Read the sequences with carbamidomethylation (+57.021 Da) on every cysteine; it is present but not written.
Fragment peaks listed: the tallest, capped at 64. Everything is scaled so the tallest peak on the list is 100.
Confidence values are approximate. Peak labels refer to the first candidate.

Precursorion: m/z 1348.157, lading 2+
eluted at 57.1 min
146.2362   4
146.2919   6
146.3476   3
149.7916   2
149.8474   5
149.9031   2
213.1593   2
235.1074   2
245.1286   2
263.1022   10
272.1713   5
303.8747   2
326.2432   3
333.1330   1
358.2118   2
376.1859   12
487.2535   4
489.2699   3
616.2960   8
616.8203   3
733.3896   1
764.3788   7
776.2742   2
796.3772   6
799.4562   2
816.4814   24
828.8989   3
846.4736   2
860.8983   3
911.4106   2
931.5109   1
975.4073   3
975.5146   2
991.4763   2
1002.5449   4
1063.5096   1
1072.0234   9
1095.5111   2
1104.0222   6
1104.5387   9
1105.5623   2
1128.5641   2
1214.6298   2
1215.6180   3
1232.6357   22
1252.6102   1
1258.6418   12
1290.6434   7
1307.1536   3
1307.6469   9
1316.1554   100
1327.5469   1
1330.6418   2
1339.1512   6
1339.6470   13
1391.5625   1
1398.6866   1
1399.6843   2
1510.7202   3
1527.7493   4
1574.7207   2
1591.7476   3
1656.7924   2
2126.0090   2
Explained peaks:
a2 235.1074
b2 263.1022
y2 272.1713
LPF internal 358.2118
b3 376.1859
PFLE internal 487.2535
b4 489.2699
PFLEE internal 616.2960
b6 733.3896
y13-CH4SO²⁺ 764.3788
y13²⁺ 796.3772
y6-NH3 799.4562
y6 816.4814
y14-CH4SO²⁺ 828.8989
b7 846.4736
y14²⁺ 860.8983
y7 931.5109
b8 975.5146
y8 1002.5449
y18-CH4SO²⁺ 1072.0234
y18-NH3²⁺ 1095.5111
y18²⁺ 1104.0222
y10-H2O 1214.6298
y10-NH3 1215.6180
y10 1232.6357
y21-CH4SO²⁺ 1258.6418
y21²⁺ 1290.6434
precursor-CH4SO²⁺ 1316.1554
b11-H2O 1330.6418
precursor-H2O²⁺ 1339.1512
precursor-NH3²⁺ 1339.6470
y13-CH4SO 1527.7493
y13-NH3 1574.7207
y13 1591.7476
y14-CH4SO 1656.7924
Possible identities:
* DFLLPFLEEPM(+15.99)DTEADLQFRPR (prob. 99%)
Elemental formula: C122H183N29O38S | Backbone bonds with an ion: 13 of 21 | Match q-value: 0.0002 | Protein match: 26S proteasome non-ATPase regulatory subunit 3 (PSMD3, O43242) | Position in protein: 129-150 | Protein's organism: Homo sapiens

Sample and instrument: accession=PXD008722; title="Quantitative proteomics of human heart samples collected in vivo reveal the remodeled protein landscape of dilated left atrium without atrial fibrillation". The sample was taken from Homo sapiens. Conditions of this sample: material: right atrium biopsy; clinical group: mitral valve regurgitation; fraction: 12. Protease for the digest: trypsin. Peptides were fragmented with HCD and the spectra were recorded on Q Exactive.